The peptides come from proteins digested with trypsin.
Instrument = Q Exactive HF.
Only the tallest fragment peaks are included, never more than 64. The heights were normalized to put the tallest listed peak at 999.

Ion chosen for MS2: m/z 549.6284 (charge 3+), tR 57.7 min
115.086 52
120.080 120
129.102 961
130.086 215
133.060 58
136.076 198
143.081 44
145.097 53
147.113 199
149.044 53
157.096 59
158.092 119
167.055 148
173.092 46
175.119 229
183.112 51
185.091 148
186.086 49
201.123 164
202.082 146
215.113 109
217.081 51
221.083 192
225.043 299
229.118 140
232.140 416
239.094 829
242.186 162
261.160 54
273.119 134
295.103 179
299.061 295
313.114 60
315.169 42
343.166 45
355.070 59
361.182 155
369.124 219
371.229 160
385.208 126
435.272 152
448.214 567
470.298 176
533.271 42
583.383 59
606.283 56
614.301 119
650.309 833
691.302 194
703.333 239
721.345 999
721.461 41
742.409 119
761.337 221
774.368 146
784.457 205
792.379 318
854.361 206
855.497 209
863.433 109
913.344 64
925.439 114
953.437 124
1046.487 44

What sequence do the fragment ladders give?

The precursor has m/z 549.6284 and charge 3+, which gives a neutral mass of 1645.863 Da.

y ladder (C-terminus first), start = water + proton (19.018):
y1 175.119: +156.101 = R
y2 232.140: +57.021 = G
y3 361.182: +129.042 = E
y4 448.214: +87.032 = S
y6 650.309: +202.095 = perhaps A + M, or T + T (order unknown)
y7 721.345: +71.036 = A
y8 792.379: +71.034 = A
y9 863.433: +71.054 = A
Step from the final y ion to the whole peptide (MH+): 783.44 = a gap that this step does not resolve

Start at 1.007 (a proton) and follow the b series from the N-terminus:
b2 242.186: +241.179 = perhaps K + L/I (order unknown)
b3 371.229: +129.043 = E
b4 470.298: +99.069 = V
b5 583.383: +113.085 = L/I
b7 784.457: +201.074 = perhaps N + S (order unknown)
b8 855.497: +71.040 = A

So far the sequence reads [gap 241.179]EVL[gap 201.074]AAA[gap 202.095]SEGR, with masses in place of the unread parts. I and L are not distinguished.

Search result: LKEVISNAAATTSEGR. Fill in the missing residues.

241.179 Da is LK, whose residues add up to 241.179.
201.074 Da is SN, whose residues add up to 201.075.
202.095 Da is TT, whose residues add up to 202.095.
Calculated mass 1645.864 Da; observed 1645.863 Da.

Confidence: 99%
Peak assignments: 115.09 [int AA-CO], 143.08 [int AA], 145.10 [int AT-CO], 158.09 [y1-NH3], 173.09 [int AT], 175.12 [y1], 183.11 [int IS-H2O], 186.09 [int NA], 201.12 [int IS], 202.08 [int SN], 215.11 [y2-NH3], 217.08 [int SE], 229.12 [int EV], 232.14 [y2], 242.19 [b2], 273.12 [int SNA], 315.17 [int ISN], 343.17 [y3-H2O], 361.18 [y3], 371.23 [b3], 448.21 [y4], 470.30 [b4], 583.38 [b5], 650.31 [y6], 703.33 [y7-H2O], 721.35 [y7], 774.37 [y8-H2O], 784.46 [b7], 792.38 [y8], 855.50 [b8], 863.43 [y9], 1046.49 [y11-H2O]